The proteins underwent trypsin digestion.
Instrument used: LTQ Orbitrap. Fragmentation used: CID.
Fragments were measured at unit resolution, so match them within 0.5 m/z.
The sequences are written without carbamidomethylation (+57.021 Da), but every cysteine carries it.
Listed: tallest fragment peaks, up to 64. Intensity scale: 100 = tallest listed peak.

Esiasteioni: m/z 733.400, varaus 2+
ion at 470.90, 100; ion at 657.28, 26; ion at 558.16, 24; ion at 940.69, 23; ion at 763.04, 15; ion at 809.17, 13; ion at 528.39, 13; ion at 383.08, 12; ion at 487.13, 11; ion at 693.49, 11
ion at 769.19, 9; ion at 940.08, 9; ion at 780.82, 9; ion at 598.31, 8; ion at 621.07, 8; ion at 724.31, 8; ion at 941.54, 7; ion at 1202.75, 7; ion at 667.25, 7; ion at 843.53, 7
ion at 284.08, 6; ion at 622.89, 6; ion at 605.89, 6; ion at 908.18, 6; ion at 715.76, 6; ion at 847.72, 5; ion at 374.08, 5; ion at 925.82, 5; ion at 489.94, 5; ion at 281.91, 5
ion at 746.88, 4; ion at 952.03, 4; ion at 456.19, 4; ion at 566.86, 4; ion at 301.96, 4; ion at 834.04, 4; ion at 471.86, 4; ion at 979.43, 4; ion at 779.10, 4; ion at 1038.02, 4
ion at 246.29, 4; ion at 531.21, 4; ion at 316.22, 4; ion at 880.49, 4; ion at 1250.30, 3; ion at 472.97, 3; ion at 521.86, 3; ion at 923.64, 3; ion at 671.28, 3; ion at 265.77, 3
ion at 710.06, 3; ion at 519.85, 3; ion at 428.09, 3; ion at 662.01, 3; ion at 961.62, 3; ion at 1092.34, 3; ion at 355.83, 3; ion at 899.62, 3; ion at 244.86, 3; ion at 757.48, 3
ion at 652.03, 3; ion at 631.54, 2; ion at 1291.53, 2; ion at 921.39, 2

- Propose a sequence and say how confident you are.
  1) [Gln->pyro-Glu]-QLGEDPWVAIKAR 99%

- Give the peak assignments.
  y3 = 374.08; y4 = 487.13; y5 = 558.16; y6 = 657.28; y8 = 940.69; y8^2+ = 470.90; y9^2+ = 528.39; b3 = 281.91; b7 = 809.17; b8 = 908.18; b9 = 979.43; b10 = 1092.34; b12 = 1291.53; a4 = 383.08; y8 isotope = 941.54

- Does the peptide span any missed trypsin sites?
  Yes; the enzyme missed 1, after K11.